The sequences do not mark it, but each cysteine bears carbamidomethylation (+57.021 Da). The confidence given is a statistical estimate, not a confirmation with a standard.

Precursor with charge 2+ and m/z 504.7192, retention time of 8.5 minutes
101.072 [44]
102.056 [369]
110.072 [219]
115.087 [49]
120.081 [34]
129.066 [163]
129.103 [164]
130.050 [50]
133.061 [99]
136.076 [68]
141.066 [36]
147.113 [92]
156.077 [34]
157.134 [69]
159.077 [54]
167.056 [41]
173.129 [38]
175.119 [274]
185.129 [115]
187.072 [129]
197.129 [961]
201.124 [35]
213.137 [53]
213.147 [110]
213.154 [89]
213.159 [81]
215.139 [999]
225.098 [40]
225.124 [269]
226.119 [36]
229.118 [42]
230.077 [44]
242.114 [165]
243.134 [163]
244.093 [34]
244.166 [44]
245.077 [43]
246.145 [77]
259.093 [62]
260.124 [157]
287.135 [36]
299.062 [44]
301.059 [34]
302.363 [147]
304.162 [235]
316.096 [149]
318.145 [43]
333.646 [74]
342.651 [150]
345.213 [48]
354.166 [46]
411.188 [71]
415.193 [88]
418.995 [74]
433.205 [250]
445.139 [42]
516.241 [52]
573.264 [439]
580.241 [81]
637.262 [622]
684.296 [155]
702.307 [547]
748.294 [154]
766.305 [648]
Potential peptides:
#1 EIEGM[Oxidation]EER (confidence 0.99)
PTMs: oxidation on M5 | Chemical formula: C39H65N11O18S | Monoisotopic mass: 1007.4230 Da | Bonds covered: 6 of 7 | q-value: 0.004 | Protein: Chromosomal replication initiator protein DnaA (dnaA, Q5ZZK8) | Residues: 259-266 | Precursor neutral mass: 1007.424 Da
Matched peaks:
101.072 [44] none
102.056 [369] a1
110.072 [219] none
115.087 [49] none
120.081 [34] none
129.066 [163] none
129.103 [164] none
130.050 [50] none
133.061 [99] none
136.076 [68] none
141.066 [36] none
147.113 [92] none
156.077 [34] none
157.134 [69] none
159.077 [54] internal EG-CO
167.056 [41] none
173.129 [38] none
175.119 [274] y1
185.129 [115] none
187.072 [129] internal EG
197.129 [961] none
201.124 [35] none
213.137 [53] none
213.147 [110] none
213.154 [89] none
213.159 [81] none
215.139 [999] a2
225.098 [40] none
225.124 [269] b2-H2O
226.119 [36] none
229.118 [42] none
230.077 [44] none
242.114 [165] none
243.134 [163] b2
244.093 [34] none
244.166 [44] none
245.077 [43] none
246.145 [77] none
259.093 [62] internal EE
260.124 [157] none
287.135 [36] y2-NH3
299.062 [44] none
301.059 [34] none
302.363 [147] none
304.162 [235] y2
316.096 [149] none
318.145 [43] none
333.646 [74] none
342.651 [150] none
345.213 [48] none
354.166 [46] b3-H2O
411.188 [71] b4-H2O
415.193 [88] y3-H2O
418.995 [74] none
433.205 [250] y3
445.139 [42] none
516.241 [52] y4-CH4SO
573.264 [439] y5-CH4SO
580.241 [81] y4
637.262 [622] y5
684.296 [155] none
702.307 [547] y6-CH4SO
748.294 [154] y6-H2O
766.305 [648] y6

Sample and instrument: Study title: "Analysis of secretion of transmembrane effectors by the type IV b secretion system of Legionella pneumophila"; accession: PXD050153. Material from Legionella pneumophila was analysed. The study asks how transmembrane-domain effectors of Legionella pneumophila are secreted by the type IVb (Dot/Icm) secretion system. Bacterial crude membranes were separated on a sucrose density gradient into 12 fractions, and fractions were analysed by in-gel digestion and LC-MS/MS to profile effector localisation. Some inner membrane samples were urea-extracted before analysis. The enzyme used for digestion was trypsin. How were the spectra acquired? On Q Exactive, using HCD.